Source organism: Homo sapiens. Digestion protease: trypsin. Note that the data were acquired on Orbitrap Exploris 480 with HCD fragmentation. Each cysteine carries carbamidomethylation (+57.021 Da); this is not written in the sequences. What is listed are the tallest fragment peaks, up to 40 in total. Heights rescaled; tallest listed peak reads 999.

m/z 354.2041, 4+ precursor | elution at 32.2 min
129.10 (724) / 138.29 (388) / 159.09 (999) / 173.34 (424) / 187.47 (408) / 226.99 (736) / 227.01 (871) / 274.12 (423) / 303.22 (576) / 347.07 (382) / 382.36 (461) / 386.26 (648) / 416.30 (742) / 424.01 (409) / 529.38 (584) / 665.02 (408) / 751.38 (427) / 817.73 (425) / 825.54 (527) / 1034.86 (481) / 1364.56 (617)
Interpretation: QNVDWNKLIKR (prob. 90%)
PTMs: none
Molecular formula: C63H104N20O17
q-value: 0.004
Protein match: Histone acetyltransferase KAT6A (KAT6A, Q92794)
Observed mass: 1412.787 Da
Order not shown by the fragments: Q1-W5, N6-K7, K10-R11
Annotation: 303.22 [y2], 416.30 [y3], 529.38 [y4], 386.26 [y6(2+)], 159.09 [W immonium]